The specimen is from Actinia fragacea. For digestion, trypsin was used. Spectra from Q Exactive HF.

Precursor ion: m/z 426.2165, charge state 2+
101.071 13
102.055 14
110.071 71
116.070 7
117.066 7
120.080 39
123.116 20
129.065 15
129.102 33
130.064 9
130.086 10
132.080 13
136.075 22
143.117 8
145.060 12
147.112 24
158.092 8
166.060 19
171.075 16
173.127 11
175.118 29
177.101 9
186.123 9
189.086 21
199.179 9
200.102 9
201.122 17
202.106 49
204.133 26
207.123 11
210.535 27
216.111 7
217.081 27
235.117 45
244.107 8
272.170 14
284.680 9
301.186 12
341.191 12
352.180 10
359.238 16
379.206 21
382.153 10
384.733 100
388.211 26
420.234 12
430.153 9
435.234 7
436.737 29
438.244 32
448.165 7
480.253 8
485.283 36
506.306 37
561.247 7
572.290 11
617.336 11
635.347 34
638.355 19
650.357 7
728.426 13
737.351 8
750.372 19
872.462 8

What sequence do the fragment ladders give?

The precursor m/z of 426.2165 at charge 2+ translates to a neutral mass of 850.418 Da.

y ladder, starting at 19.018 for water plus a proton, read from the C-terminus:
y1 175.118: +156.100 = R
y3 359.238: +184.120 = possibly A + L/I
y4 506.306: +147.068 = F
y5 635.347: +129.041 = E
y6 750.372: +115.025 = D
What remains between the final y ion and the whole peptide (MH+)? 101.05 = T

From these steps alone: TDEF<gap 184.120>R.

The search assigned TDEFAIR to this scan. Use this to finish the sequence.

AI weighs 184.121, for the gap of 184.120.
Its calculated mass is 850.418 Da, and the precursor gives 850.418.

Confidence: very likely
What each peak is: 120.080 [imm F] | 506.306 [y(4)] | 635.347 [y(5)] | 175.118 [y(1)] | 217.081 [b(2)] | 189.086 [a(2)] | 750.372 [y(6)] | 359.238 [y(3)] | 102.055 [imm E] | 617.336 [y(5)-H2O] | 158.092 [y(1)-NH3]